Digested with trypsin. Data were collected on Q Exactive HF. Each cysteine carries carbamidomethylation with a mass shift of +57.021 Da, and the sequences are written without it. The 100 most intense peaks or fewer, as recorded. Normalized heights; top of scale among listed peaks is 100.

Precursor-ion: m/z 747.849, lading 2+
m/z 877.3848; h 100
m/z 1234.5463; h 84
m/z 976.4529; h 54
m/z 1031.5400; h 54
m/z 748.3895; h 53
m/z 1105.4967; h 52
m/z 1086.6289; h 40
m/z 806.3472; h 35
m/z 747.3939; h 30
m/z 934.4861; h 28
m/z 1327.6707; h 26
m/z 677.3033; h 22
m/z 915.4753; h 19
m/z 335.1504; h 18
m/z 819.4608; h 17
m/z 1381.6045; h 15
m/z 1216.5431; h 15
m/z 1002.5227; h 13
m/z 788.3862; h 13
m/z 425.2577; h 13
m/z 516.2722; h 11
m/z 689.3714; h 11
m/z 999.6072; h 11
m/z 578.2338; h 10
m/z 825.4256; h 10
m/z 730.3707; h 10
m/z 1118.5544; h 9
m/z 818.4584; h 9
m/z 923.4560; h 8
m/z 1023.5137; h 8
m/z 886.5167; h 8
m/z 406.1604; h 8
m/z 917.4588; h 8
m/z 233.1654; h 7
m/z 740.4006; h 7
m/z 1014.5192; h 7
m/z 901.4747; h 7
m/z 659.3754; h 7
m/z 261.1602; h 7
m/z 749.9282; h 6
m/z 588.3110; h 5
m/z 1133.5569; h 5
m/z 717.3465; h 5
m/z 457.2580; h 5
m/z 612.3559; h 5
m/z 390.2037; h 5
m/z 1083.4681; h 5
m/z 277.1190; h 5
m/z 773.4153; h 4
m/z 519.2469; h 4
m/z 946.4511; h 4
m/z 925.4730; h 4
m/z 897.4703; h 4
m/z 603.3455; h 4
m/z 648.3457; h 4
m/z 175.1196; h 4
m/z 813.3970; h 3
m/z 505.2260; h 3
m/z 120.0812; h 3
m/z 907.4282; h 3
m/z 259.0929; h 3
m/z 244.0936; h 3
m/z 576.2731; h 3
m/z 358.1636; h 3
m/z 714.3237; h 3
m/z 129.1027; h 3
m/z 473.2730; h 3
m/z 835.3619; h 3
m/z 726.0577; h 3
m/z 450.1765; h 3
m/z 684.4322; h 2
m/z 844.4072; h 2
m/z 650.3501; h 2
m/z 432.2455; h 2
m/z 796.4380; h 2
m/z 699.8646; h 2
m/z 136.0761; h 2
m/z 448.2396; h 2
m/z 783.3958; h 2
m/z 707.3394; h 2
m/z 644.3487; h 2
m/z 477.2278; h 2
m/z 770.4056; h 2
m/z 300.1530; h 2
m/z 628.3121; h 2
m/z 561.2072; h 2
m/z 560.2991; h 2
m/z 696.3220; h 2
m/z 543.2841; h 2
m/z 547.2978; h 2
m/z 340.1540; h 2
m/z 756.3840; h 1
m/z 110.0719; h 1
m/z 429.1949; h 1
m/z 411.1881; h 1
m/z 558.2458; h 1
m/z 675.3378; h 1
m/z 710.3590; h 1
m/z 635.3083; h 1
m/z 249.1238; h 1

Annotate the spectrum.
Imm-F: 120.08
y1: 175.12
a2: 233.17
internal QD: 244.09
internal FE-CO: 249.12
internal EE: 259.09
b2: 261.16
internal FE: 277.12
y2: 335.15
internal EEV: 358.16
b3: 390.20
internal FEE: 406.16
y3: 450.18
b4: 519.25
y4-NH3: 561.21
y4: 578.23
y5: 677.30
y6: 806.35
y7: 877.38
b8: 917.46
y8: 976.45
y9: 1105.50
y10-H2O: 1216.54
y10: 1234.55
y11: 1381.60

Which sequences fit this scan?
IFEEVAEVQDCR (99%)